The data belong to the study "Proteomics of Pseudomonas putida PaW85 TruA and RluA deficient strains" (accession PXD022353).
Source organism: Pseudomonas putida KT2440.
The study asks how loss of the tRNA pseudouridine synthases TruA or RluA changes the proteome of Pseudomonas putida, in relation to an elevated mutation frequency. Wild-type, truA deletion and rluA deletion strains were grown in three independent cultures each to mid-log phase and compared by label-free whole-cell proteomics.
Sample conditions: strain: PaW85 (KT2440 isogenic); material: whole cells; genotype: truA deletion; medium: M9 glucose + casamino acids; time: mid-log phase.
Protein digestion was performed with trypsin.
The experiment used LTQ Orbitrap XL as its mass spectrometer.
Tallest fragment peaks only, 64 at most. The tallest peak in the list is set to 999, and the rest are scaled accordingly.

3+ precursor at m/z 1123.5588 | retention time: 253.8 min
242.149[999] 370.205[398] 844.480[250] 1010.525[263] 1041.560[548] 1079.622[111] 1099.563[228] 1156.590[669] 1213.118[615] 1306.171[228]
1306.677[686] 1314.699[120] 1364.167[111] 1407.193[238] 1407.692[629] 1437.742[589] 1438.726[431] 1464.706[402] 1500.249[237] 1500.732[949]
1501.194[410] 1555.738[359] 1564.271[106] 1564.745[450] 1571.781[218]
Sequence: LQQADSDWIDDGLQLVEQGQLGDGLKEELR - 90%
PTMs: none | Chemical formula: C144H230N40O53 | Calculated mass: 3367.6532 Da | Precursor mass error: +0.4 ppm | Explained intensity: 65% | From protein: DNA helicase-related protein (PP_3691, Q88GN0) | Residues whose order the peaks leave open: L1-Q2, S6-D7, G12-V16, E17-Q18, G19-D23, G24-R30
Assignments:
242.149[999][b2] 370.205[398][b3] 844.480[250][y7] 1010.525[263][n/a] 1041.560[548][y19++] 1079.622[111][n/a] 1099.563[228][n/a] 1156.590[669][y21++] 1213.118[615][y22++] 1306.171[228][y23++]
1306.677[686][y23++ isotope] 1314.699[120][y12] 1364.167[111][n/a] 1407.193[238][y25++] 1407.692[629][y25++ isotope] 1437.742[589][n/a] 1438.726[431][n/a] 1464.706[402][y26++] 1500.249[237][y27++] 1500.732[949][n/a]
1501.194[410][n/a] 1555.738[359][y28-NH3++] 1564.271[106][y28++] 1564.745[450][n/a] 1571.781[218][y14]